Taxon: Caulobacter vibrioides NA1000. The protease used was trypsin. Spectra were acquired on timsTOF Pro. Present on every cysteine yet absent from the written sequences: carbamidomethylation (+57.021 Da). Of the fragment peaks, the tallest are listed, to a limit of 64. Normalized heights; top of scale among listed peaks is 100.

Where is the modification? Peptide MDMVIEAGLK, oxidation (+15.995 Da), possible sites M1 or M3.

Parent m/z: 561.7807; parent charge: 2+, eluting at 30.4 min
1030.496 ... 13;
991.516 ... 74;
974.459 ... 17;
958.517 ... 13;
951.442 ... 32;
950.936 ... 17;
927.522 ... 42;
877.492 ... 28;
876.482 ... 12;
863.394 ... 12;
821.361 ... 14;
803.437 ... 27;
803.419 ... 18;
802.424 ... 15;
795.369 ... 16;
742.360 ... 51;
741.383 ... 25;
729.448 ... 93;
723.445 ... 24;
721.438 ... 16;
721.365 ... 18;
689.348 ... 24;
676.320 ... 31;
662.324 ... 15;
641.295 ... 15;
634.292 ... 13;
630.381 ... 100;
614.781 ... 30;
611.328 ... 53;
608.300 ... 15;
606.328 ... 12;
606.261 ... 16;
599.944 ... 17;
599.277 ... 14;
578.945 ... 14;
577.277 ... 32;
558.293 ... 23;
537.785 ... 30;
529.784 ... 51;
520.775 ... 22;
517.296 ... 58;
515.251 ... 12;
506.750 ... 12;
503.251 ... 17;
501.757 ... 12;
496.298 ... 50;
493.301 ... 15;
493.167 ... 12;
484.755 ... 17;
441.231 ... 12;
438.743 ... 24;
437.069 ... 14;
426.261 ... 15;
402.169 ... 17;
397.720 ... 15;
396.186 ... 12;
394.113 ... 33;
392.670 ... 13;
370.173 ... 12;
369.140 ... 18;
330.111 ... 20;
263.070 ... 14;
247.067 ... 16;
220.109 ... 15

The modification must be on M3, not on M1, to fit y8²⁺ at 438.743, y8 at 876.482 and y9 at 991.516. So it is M3: MDM[Oxidation]VIEAGLK.

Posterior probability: 98%
Labelled peaks: b3-CH4SO 330.111 | b3 394.113 | y8²⁺ 438.743 | y5 517.296 | b5 606.261 | y6 630.381 | y7 729.448 | y8 876.482 | y9 991.516